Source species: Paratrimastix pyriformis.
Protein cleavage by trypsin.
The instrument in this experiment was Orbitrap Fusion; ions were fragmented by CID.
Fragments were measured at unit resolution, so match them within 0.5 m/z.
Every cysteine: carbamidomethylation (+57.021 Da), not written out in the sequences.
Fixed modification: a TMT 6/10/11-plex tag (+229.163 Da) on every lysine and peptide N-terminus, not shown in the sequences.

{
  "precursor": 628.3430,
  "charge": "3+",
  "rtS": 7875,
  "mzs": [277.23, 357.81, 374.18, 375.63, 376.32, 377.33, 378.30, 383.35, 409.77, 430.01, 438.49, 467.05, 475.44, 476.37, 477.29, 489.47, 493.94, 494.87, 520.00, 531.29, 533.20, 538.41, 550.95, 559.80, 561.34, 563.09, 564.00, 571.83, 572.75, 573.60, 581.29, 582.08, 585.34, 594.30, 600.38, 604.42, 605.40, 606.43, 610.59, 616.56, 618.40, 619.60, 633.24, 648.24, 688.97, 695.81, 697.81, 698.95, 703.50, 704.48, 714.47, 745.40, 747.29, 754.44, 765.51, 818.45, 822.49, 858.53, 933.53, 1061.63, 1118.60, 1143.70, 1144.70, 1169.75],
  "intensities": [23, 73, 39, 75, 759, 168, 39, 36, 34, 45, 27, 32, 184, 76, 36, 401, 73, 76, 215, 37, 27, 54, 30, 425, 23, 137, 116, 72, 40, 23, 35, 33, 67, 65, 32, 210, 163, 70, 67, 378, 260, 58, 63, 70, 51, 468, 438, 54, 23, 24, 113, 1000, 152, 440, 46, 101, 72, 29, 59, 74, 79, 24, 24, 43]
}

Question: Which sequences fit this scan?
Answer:
- WTMVADQGFELK - 99%

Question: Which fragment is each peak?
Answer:
376.32,y1
377.33,y1 13C
489.47,y2
531.29,b7++
559.80,b8++
618.40,y3
697.81,b10++
745.40,b11-H2O++
754.44,b11++
765.51,y4
818.45,b5
822.49,y5
933.53,b6
1061.63,b7
1118.60,b8

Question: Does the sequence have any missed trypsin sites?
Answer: No missed sites.

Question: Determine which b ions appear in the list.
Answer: b5, b6, b7, b8, b10 and b11.

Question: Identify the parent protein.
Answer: Dipeptidyl peptidase 1 (PAPYR_160, A0ABQ8UV17), residues 30 to 41.